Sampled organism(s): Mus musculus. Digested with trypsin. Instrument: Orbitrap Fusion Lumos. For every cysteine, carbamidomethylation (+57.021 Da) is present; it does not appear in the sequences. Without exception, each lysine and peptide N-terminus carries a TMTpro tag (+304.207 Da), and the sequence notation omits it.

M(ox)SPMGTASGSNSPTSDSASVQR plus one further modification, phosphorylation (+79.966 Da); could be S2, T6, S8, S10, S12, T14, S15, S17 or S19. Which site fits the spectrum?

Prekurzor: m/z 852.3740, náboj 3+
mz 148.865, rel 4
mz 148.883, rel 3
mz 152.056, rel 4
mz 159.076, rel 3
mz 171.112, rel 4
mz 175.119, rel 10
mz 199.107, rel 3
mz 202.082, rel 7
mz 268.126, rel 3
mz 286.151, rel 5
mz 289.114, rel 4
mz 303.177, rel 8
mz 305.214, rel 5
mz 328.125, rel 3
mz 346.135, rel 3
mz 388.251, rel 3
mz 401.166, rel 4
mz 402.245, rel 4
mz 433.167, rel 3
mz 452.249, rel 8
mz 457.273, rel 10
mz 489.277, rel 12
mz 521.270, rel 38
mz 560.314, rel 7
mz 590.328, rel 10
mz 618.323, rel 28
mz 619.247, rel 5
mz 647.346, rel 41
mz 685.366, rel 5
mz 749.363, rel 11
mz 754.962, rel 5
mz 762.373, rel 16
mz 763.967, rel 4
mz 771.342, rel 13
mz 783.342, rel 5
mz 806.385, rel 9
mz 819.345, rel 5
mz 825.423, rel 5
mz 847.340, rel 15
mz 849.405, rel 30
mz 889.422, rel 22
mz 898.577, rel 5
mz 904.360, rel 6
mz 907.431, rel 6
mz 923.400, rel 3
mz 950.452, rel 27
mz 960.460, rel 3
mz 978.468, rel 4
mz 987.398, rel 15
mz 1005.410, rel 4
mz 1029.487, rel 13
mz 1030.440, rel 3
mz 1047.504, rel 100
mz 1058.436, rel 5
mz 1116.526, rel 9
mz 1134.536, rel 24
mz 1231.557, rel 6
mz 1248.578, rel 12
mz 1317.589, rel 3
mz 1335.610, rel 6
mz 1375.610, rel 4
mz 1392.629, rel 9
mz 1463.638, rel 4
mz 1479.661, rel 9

S2 carries the modification: M(ox)S(ph)PMGTASGSNSPTSDSASVQR. The fragment evidence, b2+ at 619.247, b4+ at 847.340 and b5+ at 904.360, agrees with S2 but not with T6. Agreement with b4+ at 847.340, b5+ at 904.360 and y15+ at 1479.661 is found for S2 but not for S8. S2, not S10, is consistent with b4+ at 847.340, y14+ at 1392.629 and y15+ at 1479.661.

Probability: 99%
Ions assigned: 159.08 -> int(GT); 171.11 -> int(PT-CO); 175.12 -> y1+; 199.11 -> int(PT); 202.08 -> int(SN); 286.15 -> y2-NH3+; 289.11 -> int(SNS); 303.18 -> y2+; 305.21 -> intact tag; 346.14 -> int(SGSN); 401.17 -> int(PTSD); 402.25 -> y3+; 452.25 -> b1+; 489.28 -> y4+; 521.27 -> b2-H3PO4+; 560.31 -> y5+; 618.32 -> b3-H3PO4+; 619.25 -> b2+; 647.35 -> y6+; 749.36 -> b4-H3PO4+; 762.37 -> y7+; 783.34 -> b4-CH4SO+; 806.39 -> b5-H3PO4+; 819.35 -> a4+; 847.34 -> b4+; 849.41 -> y8+; 904.36 -> b5+; 907.43 -> b6-H3PO4+; 950.45 -> y9+; 978.47 -> b7-H3PO4+; 987.40 -> b6-H2O+; 1005.41 -> b6+; 1029.49 -> y10-H2O+; 1047.50 -> y10+; 1058.44 -> b7-H2O+; 1116.53 -> y11-H2O+; 1134.54 -> y11+; 1231.56 -> y12-NH3+; 1248.58 -> y12+; 1317.59 -> y13-H2O+; 1335.61 -> y13+; 1375.61 -> y14-NH3+; 1392.63 -> y14+; 1479.66 -> y15+